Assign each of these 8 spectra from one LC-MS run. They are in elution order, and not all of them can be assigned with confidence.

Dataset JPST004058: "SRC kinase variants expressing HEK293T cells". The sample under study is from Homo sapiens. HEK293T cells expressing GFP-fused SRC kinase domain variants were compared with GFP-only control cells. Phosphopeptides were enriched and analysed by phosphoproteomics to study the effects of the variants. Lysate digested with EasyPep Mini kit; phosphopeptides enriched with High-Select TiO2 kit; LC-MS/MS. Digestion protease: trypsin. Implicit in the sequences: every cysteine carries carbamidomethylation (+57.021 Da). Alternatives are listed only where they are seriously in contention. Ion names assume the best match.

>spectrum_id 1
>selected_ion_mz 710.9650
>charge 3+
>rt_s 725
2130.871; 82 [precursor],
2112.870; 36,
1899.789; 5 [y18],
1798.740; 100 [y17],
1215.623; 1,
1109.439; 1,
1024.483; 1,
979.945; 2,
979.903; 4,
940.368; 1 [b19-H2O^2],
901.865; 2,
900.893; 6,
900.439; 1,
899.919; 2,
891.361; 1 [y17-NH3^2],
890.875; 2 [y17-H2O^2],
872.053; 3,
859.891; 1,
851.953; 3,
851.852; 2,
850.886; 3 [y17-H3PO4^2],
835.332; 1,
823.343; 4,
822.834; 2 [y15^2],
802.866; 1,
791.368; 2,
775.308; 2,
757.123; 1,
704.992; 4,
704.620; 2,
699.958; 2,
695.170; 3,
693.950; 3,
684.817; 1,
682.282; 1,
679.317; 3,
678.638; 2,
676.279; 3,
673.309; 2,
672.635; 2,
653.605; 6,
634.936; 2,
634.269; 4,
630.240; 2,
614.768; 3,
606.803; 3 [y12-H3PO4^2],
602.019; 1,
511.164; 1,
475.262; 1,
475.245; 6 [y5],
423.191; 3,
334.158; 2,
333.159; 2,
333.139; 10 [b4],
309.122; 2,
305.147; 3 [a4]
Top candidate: SSGTPGCSSGTERPQS[+79.9663]PGSSK
Match confidence: leaning
Alternatives: SSGTPGCSSGT[+79.9663]ERPQSPGSSK - doubtful

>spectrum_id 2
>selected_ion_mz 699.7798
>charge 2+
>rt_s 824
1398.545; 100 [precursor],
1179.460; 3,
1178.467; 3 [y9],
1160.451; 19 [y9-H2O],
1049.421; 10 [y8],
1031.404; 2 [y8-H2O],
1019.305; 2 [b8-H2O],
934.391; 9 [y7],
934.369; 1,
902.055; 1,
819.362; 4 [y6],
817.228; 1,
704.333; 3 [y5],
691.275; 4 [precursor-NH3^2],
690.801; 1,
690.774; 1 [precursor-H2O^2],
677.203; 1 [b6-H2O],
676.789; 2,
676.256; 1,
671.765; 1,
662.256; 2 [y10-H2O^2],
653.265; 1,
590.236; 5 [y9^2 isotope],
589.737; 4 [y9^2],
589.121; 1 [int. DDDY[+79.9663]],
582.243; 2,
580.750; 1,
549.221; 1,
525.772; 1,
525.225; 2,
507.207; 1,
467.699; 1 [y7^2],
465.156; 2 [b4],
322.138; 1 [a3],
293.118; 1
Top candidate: GYEDDDY[+79.9663]VSKK
Match confidence: confident

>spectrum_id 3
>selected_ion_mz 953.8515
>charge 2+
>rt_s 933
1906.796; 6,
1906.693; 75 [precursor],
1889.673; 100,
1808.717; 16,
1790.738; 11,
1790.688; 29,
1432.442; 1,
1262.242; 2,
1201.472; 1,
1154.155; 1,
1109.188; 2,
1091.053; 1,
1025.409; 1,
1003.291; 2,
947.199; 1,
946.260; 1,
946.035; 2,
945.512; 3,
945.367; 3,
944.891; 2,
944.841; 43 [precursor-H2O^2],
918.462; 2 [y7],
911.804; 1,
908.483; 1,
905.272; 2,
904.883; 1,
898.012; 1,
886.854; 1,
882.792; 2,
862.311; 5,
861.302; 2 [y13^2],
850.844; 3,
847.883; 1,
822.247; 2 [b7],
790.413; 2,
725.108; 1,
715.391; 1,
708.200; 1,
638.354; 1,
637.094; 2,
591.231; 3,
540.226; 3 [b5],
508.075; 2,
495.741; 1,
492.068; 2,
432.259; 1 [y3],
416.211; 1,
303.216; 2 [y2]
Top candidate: QGPPCS[+79.9663]DS[+79.9663]EEEVERK
Match confidence: fairly confident

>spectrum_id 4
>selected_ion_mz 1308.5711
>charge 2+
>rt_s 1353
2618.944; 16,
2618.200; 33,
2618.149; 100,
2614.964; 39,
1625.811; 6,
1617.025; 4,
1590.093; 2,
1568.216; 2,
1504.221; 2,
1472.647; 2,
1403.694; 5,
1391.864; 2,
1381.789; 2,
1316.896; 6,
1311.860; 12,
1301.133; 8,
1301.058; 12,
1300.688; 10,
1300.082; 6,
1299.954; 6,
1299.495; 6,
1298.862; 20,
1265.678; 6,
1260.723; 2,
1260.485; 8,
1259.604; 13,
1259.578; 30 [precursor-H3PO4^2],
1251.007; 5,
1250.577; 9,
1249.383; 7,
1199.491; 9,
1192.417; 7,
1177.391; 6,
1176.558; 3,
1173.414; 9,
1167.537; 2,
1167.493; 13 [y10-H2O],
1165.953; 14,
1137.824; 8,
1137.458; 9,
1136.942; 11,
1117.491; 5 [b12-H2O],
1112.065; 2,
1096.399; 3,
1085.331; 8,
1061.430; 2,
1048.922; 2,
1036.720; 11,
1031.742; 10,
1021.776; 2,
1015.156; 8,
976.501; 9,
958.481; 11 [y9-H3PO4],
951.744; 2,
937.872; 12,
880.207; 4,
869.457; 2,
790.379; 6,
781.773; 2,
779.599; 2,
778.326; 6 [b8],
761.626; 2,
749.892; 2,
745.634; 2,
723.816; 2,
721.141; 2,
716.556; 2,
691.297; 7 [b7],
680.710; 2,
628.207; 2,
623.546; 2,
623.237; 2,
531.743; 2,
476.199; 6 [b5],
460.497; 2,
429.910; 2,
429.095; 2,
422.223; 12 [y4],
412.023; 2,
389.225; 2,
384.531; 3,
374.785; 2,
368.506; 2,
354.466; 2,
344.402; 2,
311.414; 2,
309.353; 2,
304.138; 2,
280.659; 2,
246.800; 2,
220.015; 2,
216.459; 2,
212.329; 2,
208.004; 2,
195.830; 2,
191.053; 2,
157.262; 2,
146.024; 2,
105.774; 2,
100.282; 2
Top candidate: DTSATSQSVNGSPQAEQPS[+79.9663]LESTSK
Match confidence: doubtful
Alternatives: DTSATSQSVNGS[+79.9663]PQAEQPSLESTSK - doubtful

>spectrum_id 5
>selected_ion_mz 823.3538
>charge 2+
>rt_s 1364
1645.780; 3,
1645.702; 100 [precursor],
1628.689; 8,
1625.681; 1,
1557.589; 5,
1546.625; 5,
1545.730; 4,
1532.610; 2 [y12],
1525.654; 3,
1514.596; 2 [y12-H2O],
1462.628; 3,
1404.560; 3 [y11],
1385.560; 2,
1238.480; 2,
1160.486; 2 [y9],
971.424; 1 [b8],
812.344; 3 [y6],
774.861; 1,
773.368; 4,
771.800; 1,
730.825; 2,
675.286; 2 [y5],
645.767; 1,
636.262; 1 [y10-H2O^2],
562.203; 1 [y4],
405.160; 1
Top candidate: LQDEANYHLY[+79.9663]GSR
Match confidence: leaning
Alternatives: LQDEANYHLYGS[+79.9663]R - doubtful

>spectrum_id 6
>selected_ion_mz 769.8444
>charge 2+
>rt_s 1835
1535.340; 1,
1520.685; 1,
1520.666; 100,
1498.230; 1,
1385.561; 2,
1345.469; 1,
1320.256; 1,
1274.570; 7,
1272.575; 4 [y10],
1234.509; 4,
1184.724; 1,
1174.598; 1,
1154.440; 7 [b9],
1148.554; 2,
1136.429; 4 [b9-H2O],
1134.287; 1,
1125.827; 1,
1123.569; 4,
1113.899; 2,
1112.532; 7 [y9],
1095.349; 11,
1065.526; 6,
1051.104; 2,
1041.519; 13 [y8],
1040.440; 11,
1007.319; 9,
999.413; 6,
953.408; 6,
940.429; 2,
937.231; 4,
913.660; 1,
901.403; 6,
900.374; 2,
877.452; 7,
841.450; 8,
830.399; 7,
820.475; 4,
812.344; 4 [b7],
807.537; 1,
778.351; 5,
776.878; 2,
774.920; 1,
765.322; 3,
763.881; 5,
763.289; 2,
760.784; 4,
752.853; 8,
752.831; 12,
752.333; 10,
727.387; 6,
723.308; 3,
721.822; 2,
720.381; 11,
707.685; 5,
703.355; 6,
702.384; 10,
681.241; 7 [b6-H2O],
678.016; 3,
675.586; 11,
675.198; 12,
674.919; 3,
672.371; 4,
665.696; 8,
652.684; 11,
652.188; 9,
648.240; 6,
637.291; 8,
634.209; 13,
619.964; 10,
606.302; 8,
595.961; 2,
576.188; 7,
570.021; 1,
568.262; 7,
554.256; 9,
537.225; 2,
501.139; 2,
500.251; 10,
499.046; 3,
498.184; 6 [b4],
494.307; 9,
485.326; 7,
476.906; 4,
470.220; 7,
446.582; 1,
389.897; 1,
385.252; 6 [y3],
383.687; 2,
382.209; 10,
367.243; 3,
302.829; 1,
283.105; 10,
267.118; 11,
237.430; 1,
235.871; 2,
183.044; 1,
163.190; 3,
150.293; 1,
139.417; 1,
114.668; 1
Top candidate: EHCASNIY[+79.9663]VPIR
Match confidence: fairly confident

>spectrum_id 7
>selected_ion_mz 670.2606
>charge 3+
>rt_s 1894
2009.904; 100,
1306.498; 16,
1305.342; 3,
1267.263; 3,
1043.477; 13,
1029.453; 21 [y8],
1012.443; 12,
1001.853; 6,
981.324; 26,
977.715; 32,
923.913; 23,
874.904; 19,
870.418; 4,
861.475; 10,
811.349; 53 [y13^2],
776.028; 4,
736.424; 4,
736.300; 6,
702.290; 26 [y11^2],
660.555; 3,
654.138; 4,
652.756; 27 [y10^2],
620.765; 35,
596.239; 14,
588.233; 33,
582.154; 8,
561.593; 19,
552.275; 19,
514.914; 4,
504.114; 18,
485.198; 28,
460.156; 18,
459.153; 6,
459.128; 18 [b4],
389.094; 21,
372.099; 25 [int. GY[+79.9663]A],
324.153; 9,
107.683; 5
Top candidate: SGY[+79.9663]AFVDCPDEHWAM[+15.9949]K
Match confidence: leaning
Alternatives: S[+79.9663]GYAFVDCPDEHWAM[+15.9949]K - doubtful

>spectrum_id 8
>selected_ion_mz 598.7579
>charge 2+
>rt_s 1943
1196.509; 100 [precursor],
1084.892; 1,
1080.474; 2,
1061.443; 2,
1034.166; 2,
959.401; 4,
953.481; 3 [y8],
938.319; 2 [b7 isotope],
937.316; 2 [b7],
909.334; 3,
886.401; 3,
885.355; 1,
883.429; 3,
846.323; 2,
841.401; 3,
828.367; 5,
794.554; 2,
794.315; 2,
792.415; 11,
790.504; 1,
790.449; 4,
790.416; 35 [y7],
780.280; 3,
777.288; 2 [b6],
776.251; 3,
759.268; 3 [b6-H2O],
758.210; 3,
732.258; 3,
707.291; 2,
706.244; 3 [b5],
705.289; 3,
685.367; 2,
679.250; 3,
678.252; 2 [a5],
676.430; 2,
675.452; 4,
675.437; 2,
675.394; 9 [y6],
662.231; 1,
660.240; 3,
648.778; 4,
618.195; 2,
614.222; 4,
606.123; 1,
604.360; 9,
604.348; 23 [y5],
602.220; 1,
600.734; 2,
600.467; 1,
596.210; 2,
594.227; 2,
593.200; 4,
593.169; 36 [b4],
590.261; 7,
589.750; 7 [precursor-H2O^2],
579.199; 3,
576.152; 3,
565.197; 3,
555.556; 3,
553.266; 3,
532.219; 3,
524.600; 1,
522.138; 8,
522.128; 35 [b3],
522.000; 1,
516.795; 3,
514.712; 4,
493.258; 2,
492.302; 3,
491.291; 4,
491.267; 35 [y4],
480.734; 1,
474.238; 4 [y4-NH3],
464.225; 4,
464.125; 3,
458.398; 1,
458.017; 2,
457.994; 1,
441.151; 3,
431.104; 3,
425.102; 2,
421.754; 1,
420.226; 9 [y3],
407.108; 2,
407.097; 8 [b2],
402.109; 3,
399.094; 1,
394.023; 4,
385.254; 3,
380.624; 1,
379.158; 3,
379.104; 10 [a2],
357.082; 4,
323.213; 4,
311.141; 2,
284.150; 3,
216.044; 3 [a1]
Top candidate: Y[+79.9663]YDAIACLK
Match confidence: fairly confident
Alternatives: YY[+79.9663]DAIACLK - doubtful